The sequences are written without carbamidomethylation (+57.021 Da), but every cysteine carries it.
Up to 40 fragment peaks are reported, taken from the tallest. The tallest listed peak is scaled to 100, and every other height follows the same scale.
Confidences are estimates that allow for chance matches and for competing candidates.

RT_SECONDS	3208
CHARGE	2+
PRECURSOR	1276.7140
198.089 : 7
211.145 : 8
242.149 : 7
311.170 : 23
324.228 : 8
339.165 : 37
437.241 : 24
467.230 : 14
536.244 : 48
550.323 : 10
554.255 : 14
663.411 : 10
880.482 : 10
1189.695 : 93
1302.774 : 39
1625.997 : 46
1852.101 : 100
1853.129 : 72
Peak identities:
880.48	y(7)
1189.70	y(10)
1302.77	y(11)
1626.00	y(14)
1852.10	y(16)
339.17	b(3)
467.23	b(4)
554.26	b(5)
536.24	b(5)-H2O
198.09	a(2)
311.17	a(3)
211.15	int(PL)
242.15	int(LQ)
324.23	int(PLI)
437.24	int(PEPL)
550.32	int(PEPLI)
663.41	int(PEPLII)
First choice: [-17.0265]-QNLQSFPEPLIIPVLYLTNLTR, probability 90%
Molecular formula: C120H190N28O33
Precursor mass error: +3.3 ppm
Matched intensity: 87%
Cleavages seen: 8 of 21
Protein's organism: Mus musculus
Neutral mass: 2551.413 Da
Stretches of unproven order: Q1-L3, P7-E8, P9-I11, P13-L15, Y16-R22

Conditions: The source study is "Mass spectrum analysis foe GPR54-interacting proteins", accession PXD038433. The sample comes from Mus musculus. The peptides come from proteins digested with trypsin. Instrument used: Q Exactive. Fragmentation used: HCD.